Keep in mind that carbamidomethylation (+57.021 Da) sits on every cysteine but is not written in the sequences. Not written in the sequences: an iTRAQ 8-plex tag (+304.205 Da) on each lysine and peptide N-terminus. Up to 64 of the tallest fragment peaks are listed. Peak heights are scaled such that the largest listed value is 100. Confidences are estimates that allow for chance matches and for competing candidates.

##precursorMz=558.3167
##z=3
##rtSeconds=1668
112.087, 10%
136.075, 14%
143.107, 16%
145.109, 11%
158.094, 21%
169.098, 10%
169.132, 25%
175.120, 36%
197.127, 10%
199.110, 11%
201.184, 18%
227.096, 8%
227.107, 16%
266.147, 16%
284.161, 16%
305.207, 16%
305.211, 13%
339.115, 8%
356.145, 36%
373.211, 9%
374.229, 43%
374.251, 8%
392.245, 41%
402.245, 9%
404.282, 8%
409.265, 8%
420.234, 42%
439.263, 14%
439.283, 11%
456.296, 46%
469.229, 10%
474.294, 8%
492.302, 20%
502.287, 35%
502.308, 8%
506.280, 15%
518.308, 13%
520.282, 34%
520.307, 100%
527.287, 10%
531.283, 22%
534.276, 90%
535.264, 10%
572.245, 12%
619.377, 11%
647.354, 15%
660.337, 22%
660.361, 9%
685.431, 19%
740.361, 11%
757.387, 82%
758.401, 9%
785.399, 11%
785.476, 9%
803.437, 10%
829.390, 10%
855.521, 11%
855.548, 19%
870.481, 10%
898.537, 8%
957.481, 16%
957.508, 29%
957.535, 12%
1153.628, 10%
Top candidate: SQPVSLPEELNR
Match probability: 0.99
Mods: only the fixed ones | Calculated monoisotopic mass: 1671.9099 Da | Mass error: +11.0 ppm | Intensity explained: 46% | Protein: Plus3 domain-containing protein (RTF1, A0ABI7Y026) | Measured neutral mass: 1671.928 Da
Annotated peaks:
  520.307 b2
  757.387 y6
  392.245 b1
  175.120 y1
  356.145 int. PEE
  502.287 b2-18
  520.282 y9-17(2+)
  957.508 y8
  531.283 y4
  660.337 y5
  158.094 y1-17
  492.302 a2
  266.147 y4(2+)
  284.161 int. PVS
  305.211 cleaved tag
  740.361 y6-17
  469.229 int. LPEE
  1153.628 y10
  870.481 y7
  112.087 imm. R-17
  402.245 y3
  898.537 b6-18

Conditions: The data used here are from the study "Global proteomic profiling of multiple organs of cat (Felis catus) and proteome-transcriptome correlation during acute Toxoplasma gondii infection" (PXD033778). The sample under study is from Felis catus. Conditions of this sample: time: 7 days post-infection. Digestion of the proteins employed trypsin. The instrument used was TripleTOF 5600.